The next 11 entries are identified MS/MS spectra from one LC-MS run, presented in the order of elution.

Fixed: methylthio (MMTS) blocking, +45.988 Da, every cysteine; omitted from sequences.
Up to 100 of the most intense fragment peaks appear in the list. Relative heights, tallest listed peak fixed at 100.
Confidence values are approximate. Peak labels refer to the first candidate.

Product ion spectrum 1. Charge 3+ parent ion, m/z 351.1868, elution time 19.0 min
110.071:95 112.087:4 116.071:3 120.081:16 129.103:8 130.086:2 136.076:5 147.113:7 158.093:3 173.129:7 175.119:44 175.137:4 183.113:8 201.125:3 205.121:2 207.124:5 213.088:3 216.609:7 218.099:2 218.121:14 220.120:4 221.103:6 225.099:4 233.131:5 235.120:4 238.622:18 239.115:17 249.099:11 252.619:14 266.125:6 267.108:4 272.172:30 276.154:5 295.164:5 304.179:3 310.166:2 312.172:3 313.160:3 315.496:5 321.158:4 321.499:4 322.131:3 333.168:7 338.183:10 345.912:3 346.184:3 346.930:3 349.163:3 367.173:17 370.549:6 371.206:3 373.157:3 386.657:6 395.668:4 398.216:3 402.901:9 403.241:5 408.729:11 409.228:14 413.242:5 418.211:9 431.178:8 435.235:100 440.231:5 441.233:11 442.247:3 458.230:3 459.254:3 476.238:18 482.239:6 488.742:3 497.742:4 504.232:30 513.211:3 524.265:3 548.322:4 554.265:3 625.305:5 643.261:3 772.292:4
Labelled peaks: 110.07 immonium H, 112.09 immonium R-NH3, 136.08 immonium Y, 158.09 y1-NH3, 175.12 y1, 218.12 y3^2, 221.10 b2-H2O, 239.12 b2, 252.62 b4^2, 266.13 HQ internal, 321.16 y2-NH3, 338.18 y2, 349.16 b3-H2O, 367.17 b3, 418.21 y3-NH3, 435.24 y3, 476.24 a4, 504.23 b4, 548.32 y4
Peptide: THQHIPYR (0.99)
Calculated monoisotopic mass: 1050.5359 Da

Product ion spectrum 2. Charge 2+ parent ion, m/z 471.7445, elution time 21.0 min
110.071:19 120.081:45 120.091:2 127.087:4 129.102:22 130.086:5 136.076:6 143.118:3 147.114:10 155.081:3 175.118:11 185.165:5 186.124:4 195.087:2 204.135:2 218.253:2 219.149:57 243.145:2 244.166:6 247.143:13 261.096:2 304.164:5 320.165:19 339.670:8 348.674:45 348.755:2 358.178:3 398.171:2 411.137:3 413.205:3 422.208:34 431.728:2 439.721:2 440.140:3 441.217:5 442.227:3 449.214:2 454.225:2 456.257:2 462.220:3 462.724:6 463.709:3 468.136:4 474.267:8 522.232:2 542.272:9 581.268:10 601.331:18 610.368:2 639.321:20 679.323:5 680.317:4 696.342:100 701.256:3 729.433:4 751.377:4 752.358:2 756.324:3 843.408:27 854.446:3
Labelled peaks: 110.07 immonium H, 120.08 immonium F, 127.09 GP-CO internal, 155.08 GP internal, 175.12 y1, 219.15 a2, 247.14 b2, 304.16 b3, 320.17 b6^2, 339.67 y6-H2O^2, 348.67 y6^2, 413.21 y7-H2O^2, 422.21 y7^2, 441.22 y3, 542.27 y4, 639.32 b6, 696.34 y6, 843.41 y7
Peptide: VFGPTHER (0.99)
Calculated monoisotopic mass: 941.4719 Da

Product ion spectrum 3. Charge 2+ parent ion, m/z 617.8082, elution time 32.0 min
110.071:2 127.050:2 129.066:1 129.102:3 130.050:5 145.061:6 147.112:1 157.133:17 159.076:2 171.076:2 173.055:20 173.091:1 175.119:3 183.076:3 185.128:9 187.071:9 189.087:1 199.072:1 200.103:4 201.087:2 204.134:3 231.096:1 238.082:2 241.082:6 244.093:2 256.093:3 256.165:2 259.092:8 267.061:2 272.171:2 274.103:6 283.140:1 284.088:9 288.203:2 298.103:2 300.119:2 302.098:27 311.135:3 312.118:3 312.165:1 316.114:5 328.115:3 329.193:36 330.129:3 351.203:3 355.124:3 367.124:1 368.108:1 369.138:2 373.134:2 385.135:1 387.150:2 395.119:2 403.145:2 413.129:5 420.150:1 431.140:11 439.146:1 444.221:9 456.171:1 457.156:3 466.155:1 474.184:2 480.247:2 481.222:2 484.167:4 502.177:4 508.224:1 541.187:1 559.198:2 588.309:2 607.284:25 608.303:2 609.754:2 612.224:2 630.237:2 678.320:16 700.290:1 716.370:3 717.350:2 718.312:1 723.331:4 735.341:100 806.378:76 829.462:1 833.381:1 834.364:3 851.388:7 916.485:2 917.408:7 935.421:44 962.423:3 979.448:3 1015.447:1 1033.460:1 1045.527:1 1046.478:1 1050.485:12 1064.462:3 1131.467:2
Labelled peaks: 129.10 y1-H2O, 147.11 y1, 157.13 a2, 185.13 b2, 204.13 y2, 256.17 b3, 351.20 y3, 480.25 y4, 481.22 y8-H2O^2, 608.30 y5, 723.33 y6, 833.38 y7-H2O, 834.36 y7-NH3, 851.39 y7, 962.42 y8-NH3, 979.45 y8, 1033.46 y9-NH3, 1050.49 y9
Peptide: AIAQQDQEFGK (0.90)
Calculated monoisotopic mass: 1233.5990 Da
Likely co-fragmented peptide: DGEEAGAYDGPR, charge 2, m/z 618.76; its peaks: 173.06 b2, 175.12 y1, 272.17 y2, 302.10 b3, 329.19 y3, 431.14 b4, 444.22 y4, 502.18 b5, 559.20 b6, 607.28 y5, 630.24 b7, 678.32 y6, 735.34 y7, 806.38 y8, 935.42 y9, 1064.46 y10

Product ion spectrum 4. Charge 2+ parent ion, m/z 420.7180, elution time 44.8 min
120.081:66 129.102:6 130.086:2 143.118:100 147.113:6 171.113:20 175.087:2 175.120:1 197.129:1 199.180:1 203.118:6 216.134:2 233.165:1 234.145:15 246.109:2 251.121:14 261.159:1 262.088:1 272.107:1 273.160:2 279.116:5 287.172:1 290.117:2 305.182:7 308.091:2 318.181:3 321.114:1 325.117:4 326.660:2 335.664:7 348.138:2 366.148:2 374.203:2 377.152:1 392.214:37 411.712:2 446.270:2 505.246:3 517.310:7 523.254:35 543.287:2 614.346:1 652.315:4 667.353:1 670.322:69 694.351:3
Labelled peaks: 120.08 immonium F, 129.10 y1-H2O, 130.09 y1-NH3, 143.12 a2, 147.11 y1, 171.11 b2, 216.13 y2-H2O, 233.17 LF-CO internal, 234.15 y2, 246.11 SAS internal, 251.12 FM-CO internal, 261.16 LF internal, 272.11 MSA-H2O internal, 279.12 FM internal, 287.17 y3-H2O, 290.12 MSA internal, 305.18 y3, 318.18 b3, 326.66 y6-H2O^2, 335.66 y6^2, 348.14 FMS-H2O internal, 366.15 FMS internal, 374.20 y4-H2O, 392.21 y4, 411.71 prec-H2O^2, 505.25 y5-H2O, 523.25 y5, 652.32 y6-H2O, 670.32 y6
Peptide: GLFMSASK (0.99)
Calculated monoisotopic mass: 839.4211 Da

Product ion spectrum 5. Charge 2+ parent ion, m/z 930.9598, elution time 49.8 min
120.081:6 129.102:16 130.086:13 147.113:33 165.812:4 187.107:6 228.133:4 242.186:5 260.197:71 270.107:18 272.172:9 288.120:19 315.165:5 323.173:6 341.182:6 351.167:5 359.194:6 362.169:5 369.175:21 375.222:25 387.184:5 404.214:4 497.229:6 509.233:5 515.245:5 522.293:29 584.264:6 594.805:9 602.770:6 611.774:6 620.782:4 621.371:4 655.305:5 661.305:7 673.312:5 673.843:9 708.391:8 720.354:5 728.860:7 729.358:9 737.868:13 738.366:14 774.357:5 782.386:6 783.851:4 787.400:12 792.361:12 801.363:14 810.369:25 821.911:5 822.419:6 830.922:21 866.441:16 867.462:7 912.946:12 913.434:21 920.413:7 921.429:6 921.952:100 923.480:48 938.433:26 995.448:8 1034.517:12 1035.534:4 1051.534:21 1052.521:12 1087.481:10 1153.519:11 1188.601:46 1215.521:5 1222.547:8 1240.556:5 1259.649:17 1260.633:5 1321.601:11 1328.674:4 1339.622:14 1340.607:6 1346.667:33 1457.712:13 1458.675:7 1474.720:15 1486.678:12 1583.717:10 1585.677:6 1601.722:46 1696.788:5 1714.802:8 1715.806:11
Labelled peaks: 120.08 immonium F, 129.10 y1-H2O, 130.09 y1-NH3, 147.11 y1, 187.11 SV internal, 228.13 VQ internal, 242.19 y2-H2O, 260.20 y2, 270.11 b3-H2O, 288.12 b3, 315.17 SVQ internal, 359.19 a4, 362.17 VFD internal, 369.18 b4-H2O, 375.22 y3, 387.18 b4, 497.23 b5-H2O, 515.25 b5, 522.29 y4, 584.26 b6-H2O, 594.81 y11^2, 611.77 b13-H2O^2, 620.78 b13^2, 621.37 y5, 655.31 b7-H2O, 661.31 b14-H2O^2, 673.31 b7, 673.84 y13^2, 708.39 y6, 728.86 y14-H2O^2, 729.36 y14-NH3^2, 737.87 y14^2, 738.37 y14^2+i, 787.40 y15^2, 792.36 b8-H2O, 801.36 b16^2, 810.37 b8, 821.91 y16-H2O^2, 822.42 y16-NH3^2, 830.92 y16^2, 866.44 y17^2, 920.41 b9-H2O, 921.95 prec-H2O^2, 923.48 y9, 938.43 b9, 995.45 b10, 1034.52 y10-NH3, 1051.53 y10, 1153.52 b12, 1188.60 y11, 1222.55 b13-H2O, 1240.56 b13, 1259.65 y12, 1321.60 b14-H2O, 1328.67 y13-H2O, 1339.62 b14, 1346.67 y13, 1457.71 y14-NH3, 1474.72 y14, 1486.68 b15, 1583.72 b16-H2O, 1601.72 b16, 1696.79 b17-H2O, 1714.80 b17, 1715.81 b17+i
Peptide: EASVQSAHQGGTSVFDLK (0.99)
Calculated monoisotopic mass: 1859.9014 Da

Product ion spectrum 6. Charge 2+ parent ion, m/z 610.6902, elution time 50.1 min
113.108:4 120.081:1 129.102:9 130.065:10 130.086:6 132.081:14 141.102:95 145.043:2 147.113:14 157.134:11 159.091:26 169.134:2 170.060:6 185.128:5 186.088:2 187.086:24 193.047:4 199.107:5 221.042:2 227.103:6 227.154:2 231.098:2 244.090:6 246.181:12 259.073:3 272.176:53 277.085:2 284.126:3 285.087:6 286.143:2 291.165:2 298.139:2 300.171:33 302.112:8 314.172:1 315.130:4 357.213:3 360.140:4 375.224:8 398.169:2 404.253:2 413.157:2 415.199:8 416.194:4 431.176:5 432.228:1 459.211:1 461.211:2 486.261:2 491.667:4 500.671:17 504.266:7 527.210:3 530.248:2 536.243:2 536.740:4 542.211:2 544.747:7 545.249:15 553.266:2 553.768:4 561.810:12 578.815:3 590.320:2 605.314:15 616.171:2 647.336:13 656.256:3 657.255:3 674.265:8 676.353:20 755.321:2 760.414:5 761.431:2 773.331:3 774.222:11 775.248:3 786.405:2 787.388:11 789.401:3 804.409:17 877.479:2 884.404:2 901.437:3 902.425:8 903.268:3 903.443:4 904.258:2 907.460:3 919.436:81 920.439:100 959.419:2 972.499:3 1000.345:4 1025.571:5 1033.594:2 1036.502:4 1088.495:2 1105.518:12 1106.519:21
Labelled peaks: 129.10 y1-H2O, 130.09 y1-NH3, 147.11 y1, 193.05 a2, 221.04 b2, 491.67 y10-H2O^2, 500.67 y10^2, 616.17 y6, 903.27 y9, 1000.35 y10
Peptide: CAPEGTGGCCGK (0.90)
Calculated monoisotopic mass: 1219.3622 Da
Likely co-fragmented peptide: LWDQATEEVK, charge 2, m/z 609.80; its peaks: 246.18 y2, 300.17 b2, 375.22 y3, 415.20 b3, 504.27 y4, 605.31 y5, 676.35 y6, 804.41 y7, 919.44 y8, 1105.52 y9

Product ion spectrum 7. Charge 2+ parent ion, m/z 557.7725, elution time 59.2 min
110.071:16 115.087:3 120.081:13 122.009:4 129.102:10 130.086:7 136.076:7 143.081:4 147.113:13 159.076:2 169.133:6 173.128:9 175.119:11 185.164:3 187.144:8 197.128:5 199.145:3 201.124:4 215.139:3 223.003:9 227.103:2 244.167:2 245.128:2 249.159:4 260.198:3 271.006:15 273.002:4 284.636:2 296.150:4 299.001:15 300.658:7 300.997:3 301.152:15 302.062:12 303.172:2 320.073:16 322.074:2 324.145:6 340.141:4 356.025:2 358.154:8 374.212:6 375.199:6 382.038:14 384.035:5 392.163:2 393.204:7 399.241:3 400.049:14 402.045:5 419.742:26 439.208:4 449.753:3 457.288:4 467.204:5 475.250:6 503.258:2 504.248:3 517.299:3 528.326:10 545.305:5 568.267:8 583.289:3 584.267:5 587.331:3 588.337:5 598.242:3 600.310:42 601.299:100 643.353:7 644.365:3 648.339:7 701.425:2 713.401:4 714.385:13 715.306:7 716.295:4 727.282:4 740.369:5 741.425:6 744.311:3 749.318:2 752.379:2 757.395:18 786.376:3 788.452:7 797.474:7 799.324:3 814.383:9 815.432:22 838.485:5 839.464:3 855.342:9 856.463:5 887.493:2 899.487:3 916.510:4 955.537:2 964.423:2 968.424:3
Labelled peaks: 110.07 immonium H, 120.08 immonium F, 129.10 y1-H2O, 130.09 y1-NH3, 147.11 y1, 260.20 y2, 393.20 y6^2, 439.21 a4, 467.20 b4, 517.30 y4, 598.24 b5, 648.34 y5, 727.28 b6, 855.34 b7, 968.42 b8
Peptide: (-17.03)-QAFHMEQLK (0.90)
Calculated monoisotopic mass: 1113.5277 Da
Likely co-fragmented peptide: HWPFM(+15.99)VVNDAGRPK, charge 3, m/z 557.28; its peaks: 244.17 y2, 324.15 b2, 457.29 y4, 528.33 y5, 568.27 b4, 643.35 y6, 715.31 b5, 757.40 y7, 856.46 y8, 955.54 y9

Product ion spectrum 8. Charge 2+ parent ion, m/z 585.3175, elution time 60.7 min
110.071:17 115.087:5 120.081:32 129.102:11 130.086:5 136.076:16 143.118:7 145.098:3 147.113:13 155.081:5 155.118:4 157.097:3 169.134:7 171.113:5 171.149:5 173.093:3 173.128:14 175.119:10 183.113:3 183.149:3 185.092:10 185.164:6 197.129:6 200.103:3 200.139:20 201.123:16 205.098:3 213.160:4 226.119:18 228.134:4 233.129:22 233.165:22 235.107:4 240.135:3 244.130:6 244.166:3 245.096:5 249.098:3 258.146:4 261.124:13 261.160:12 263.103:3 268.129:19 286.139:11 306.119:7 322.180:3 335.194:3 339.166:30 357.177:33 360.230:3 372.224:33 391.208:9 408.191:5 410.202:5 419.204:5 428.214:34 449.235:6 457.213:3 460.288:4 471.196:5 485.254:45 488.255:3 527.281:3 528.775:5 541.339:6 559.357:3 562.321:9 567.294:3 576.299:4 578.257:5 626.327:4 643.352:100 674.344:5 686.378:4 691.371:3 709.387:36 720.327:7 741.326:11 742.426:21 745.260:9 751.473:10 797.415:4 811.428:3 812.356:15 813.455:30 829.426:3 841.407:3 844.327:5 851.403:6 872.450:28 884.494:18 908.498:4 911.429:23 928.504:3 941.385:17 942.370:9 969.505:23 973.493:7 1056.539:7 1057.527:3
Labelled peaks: 157.10 a2, 175.12 y1, 185.09 b2, 226.12 ATA-H2O internal, 228.13 AVG internal, 244.13 ATA internal, 258.15 a3, 268.13 b3-H2O, 286.14 b3, 322.18 y7^2, 339.17 b4-H2O, 357.18 b4, 410.20 b5-H2O, 428.21 b5, 527.28 b6, 626.33 y7-NH3, 643.35 y7, 742.43 y8, 813.46 y9, 884.49 y10
Peptide: (+42.01)-AATAAVPSAVGGR (0.99)
Calculated monoisotopic mass: 1168.6200 Da
Likely co-fragmented peptide: FIVAYGENMK, charge 2, m/z 586.30; its peaks: 147.11 y1, 261.16 b2, 360.23 b3, 578.26 y5, 741.33 y6, 812.36 y7, 911.43 y8

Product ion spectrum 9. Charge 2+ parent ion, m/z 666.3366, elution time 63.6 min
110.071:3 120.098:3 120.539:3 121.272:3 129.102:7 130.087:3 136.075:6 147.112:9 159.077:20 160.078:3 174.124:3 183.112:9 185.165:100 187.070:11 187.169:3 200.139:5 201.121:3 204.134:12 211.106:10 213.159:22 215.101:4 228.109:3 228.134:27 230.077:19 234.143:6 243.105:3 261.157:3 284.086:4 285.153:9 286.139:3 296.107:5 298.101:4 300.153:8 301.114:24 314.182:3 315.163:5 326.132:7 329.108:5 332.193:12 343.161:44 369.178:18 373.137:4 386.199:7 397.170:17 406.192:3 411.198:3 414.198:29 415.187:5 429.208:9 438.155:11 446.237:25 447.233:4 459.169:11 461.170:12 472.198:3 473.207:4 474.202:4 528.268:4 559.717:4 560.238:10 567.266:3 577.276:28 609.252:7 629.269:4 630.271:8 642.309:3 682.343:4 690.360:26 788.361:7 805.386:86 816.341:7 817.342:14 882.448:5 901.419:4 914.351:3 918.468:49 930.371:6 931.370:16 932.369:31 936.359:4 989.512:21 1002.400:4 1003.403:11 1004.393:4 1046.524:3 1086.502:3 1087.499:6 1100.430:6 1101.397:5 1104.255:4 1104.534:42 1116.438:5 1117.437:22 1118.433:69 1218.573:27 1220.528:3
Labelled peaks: 129.10 y1-H2O, 130.09 y1-NH3, 147.11 y1, 159.08 DA-CO internal, 160.08 DA-CO internal+i, 187.07 DA internal, 200.14 a2, 204.13 y2, 211.11 b2-NH3, 228.13 b2, 230.08 ND internal, 300.15 DAI internal, 301.11 NDA internal, 314.18 y3-H2O, 315.16 a3, 326.13 b3-NH3, 332.19 y3, 343.16 b3, 397.17 b4-NH3, 414.20 b4, 429.21 y4-NH3, 446.24 y4, 474.20 DLMN internal, 577.28 y5, 642.31 b6, 690.36 y6, 788.36 y7-NH3, 805.39 y7, 918.47 y8, 989.51 y9, 1087.50 y10-NH3, 1104.53 y10, 1218.57 y11
Peptide: INDAIDLMNQGK (0.99)
Calculated monoisotopic mass: 1330.6551 Da

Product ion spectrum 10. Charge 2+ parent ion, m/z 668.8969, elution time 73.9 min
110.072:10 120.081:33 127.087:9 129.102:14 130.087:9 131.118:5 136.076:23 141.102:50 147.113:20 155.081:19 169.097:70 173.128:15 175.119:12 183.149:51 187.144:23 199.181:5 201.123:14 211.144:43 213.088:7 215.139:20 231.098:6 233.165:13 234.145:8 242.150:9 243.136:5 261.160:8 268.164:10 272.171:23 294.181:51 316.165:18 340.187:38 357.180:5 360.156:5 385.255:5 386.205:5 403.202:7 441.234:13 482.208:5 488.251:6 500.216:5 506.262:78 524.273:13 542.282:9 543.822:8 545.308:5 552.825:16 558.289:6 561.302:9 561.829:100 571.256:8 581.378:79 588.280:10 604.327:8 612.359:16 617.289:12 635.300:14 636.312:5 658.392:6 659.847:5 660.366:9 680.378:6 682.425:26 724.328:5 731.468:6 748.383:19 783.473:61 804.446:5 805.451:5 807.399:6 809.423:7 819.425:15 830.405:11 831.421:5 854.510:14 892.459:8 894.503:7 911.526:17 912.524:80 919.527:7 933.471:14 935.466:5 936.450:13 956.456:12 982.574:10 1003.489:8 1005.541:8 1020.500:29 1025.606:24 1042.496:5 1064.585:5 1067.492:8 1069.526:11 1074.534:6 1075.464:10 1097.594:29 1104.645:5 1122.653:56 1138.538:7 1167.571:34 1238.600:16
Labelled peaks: 175.12 y1, 187.14 a2, 215.14 b2, 272.17 y2, 294.18 b3-H2O, 340.19 PLE internal, 385.26 y3, 441.23 TPLE internal, 542.28 PLETT internal, 552.83 y10-H2O^2, 561.83 y10^2, 581.38 y5, 612.36 y11^2, 682.43 y6, 783.47 y7, 894.50 y8-H2O, 1025.61 y9, 1104.65 y10-H2O, 1122.65 y10
Peptide: ITPLETTPVIPR (0.99)
Calculated monoisotopic mass: 1335.7762 Da

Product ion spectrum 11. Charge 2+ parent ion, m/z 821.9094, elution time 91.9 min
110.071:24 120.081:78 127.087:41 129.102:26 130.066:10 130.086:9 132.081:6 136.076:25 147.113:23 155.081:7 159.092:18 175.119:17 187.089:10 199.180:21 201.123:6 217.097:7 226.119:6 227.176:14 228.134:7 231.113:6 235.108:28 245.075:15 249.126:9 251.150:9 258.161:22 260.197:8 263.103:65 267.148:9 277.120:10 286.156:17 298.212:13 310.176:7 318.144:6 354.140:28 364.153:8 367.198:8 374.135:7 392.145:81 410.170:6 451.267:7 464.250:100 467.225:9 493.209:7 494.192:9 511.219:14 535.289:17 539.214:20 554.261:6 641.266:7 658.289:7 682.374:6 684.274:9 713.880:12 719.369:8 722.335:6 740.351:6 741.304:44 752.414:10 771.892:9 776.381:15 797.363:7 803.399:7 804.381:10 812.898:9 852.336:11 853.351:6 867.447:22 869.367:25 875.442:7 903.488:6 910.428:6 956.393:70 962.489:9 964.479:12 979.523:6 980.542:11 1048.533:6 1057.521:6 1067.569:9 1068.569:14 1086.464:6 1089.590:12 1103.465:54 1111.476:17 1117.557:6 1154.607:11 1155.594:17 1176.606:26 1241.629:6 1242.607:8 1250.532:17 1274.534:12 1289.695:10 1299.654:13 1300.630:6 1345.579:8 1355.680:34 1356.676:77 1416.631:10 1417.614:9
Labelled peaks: 110.07 immonium H, 129.10 y1-H2O, 130.09 y1-NH3, 147.11 y1, 159.09 immonium W, 260.20 y2, 354.14 b3, 467.23 b4, 554.26 b5, 713.88 y11^2, 722.34 b6-H2O, 740.35 b6, 812.90 prec-H2O^2, 869.37 b7, 903.49 y7, 1089.59 y8, 1176.61 y9, 1289.70 y10
Peptide: TDHLSWEWNLTIK (0.90)
Calculated monoisotopic mass: 1641.8151 Da

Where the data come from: Source organism: Rattus norvegicus. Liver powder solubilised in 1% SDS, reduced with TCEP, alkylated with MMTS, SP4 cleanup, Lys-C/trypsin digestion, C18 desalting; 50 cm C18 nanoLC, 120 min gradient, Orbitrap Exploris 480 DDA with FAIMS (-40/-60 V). Sample details: strain: BXH6 recombinant inbred; material: liver; genotype: Tuft1 nonsense mutant. Cleavage enzyme: trypsin. The mass spectrometer used was Orbitrap Exploris 480, with HCD as the fragmentation method.